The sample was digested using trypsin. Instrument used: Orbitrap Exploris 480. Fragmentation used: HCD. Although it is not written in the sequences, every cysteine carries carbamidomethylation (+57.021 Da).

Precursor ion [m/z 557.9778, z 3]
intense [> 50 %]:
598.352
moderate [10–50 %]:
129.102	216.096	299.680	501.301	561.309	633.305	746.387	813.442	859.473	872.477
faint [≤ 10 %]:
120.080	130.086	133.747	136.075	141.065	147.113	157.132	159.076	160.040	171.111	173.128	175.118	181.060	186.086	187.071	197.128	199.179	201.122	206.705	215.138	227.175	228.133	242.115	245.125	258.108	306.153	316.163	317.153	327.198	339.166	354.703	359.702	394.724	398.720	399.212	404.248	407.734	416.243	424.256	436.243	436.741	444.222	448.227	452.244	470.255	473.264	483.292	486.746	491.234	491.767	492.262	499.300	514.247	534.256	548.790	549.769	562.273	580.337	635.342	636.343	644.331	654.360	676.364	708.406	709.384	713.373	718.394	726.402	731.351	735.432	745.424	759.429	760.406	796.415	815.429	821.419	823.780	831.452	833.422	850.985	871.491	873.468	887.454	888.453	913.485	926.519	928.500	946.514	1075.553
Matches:
* GGAPAHAALLSQPPGSLK - 0.99
Molecular formula: C74H122N22O22 | Calculated monoisotopic mass: 1670.9104 Da | Error: +0.7 ppm | Bonds covered: 11 of 17 | Neutral mass: 1670.912 Da
Peak annotations: y1-H2O+ = 129.10 | y1-NH3+ = 130.09 | y1+ = 147.11 | int. LS-CO = 173.13 | b3+ = 186.09 | int. LL-CO = 199.18 | int. LS = 201.12 | int. SQ = 216.10 | int. LL = 227.18 | y6++ = 299.68 | int. PAH = 306.15 | b8++ = 317.15 | int. PPGS = 339.17 | y7-H2O++ = 354.70 | y4+ = 404.25 | int. PAHAA = 448.23 | y5-H2O+ = 483.29 | b6+ = 491.23 | y5+ = 501.30 | int. PAHAAL = 561.31 | b7+ = 562.27 | y6-H2O+ = 580.34 | y6+ = 598.35 | b8+ = 633.31 | y7-H2O+ = 708.41 | y7-NH3+ = 709.38 | a9+ = 718.39 | y7+ = 726.40 | b9+ = 746.39 | y8-NH3+ = 796.42 | y8+ = 813.44 | b10+ = 859.47 | y9+ = 926.52 | b11-H2O+ = 928.50 | b11+ = 946.51